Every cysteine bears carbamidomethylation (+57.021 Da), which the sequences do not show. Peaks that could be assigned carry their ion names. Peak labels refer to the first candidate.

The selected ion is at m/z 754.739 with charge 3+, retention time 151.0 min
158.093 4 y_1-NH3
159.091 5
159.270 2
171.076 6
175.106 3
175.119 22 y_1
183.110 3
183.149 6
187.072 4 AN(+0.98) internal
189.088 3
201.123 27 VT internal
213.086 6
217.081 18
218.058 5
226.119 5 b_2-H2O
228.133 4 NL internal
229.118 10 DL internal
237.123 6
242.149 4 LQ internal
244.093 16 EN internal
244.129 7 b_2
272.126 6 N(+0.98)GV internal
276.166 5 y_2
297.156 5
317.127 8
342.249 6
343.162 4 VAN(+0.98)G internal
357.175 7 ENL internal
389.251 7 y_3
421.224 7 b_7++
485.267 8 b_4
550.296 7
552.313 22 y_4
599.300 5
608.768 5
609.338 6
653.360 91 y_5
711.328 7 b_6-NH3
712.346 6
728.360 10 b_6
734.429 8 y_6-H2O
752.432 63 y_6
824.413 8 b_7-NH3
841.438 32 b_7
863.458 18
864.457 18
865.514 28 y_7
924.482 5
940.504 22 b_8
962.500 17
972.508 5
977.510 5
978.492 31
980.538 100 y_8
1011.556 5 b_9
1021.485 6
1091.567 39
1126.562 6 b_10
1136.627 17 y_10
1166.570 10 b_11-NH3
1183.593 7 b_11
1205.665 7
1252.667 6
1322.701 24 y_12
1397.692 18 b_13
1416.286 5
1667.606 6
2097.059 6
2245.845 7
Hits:
#1 DKLQENLVAN(+0.98)GVDLVTYLTR: 99%
PTMs: deamidation on N10 | Calculated monoisotopic mass: 2261.1903 Da | Share of listed intensity explained: 68% | Bonds covered: 16 of 19 | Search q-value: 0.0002 | From protein: V-type proton ATPase subunit C (MEDL_39104, A0A8S3T543) | Precursor neutral mass: 2261.195 Da | Order not fixed by the main ion series: D1-K2, L3-Q4, E5-N6

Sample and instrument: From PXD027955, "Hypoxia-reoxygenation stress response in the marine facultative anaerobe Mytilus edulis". The origin of the sample is Mytilus edulis. The study tests how isolated mitochondria of the blue mussel respond to acute hypoxia-reoxygenation stress (10 min anoxia then 15 min reoxygenation) compared with normoxic controls. Enriched mitochondrial phosphoproteins were analysed by label-free LC-MS/MS in five biological replicates per condition. Conditions of this sample: material: digestive gland mitochondria; extract: phosphoprotein enrichment; treatment: hypoxia-reoxygenation (10 min anoxia, 15 min reoxygenation). Proteolysis was carried out with trypsin. Acquisition was done on Q Exactive.